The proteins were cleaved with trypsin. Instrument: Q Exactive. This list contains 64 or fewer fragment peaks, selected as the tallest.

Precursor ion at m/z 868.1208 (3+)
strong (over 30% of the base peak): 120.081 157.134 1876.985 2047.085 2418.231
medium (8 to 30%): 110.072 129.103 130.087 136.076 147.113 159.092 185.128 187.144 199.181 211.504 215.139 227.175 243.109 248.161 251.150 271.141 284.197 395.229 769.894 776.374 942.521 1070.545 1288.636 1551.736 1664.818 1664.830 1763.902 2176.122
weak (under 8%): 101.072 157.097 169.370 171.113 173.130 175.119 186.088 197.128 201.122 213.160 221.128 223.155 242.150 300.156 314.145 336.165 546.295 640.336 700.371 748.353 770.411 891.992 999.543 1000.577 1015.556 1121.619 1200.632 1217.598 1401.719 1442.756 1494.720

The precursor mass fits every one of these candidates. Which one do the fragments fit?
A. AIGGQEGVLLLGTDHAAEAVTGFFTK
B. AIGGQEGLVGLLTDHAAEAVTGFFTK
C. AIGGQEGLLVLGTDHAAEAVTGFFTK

AIGGQEGLLVLGTDHAAEAVTGFFTK, option C. Ion types: b and y; matched: 14 for A, 12 for B and 16 for C.

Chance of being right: 99%
Interpreted peaks:
  101.07 immonium Q
  110.07 immonium H
  120.08 immonium F
  129.10 y1-H2O
  130.09 y1-NH3
  147.11 y1
  157.13 a2
  171.11 internal-IG
  173.13 internal-VT-CO
  185.13 b2
  186.09 internal-GQ
  199.18 internal-LL-CO
  201.12 internal-VT
  213.16 internal-LV
  227.18 internal-LL
  242.15 b3
  243.11 internal-GGQ
  248.16 y2
  284.20 internal-GLL
  300.16 internal-EGL
  395.23 y3
  700.37 y6
  776.37 y15^2+
  1070.55 y10
  1494.72 y14
  1551.74 y15
  1664.83 y16
  1763.90 y17
  1876.99 y18
  2047.09 y20
  2176.12 y21
  2418.23 y24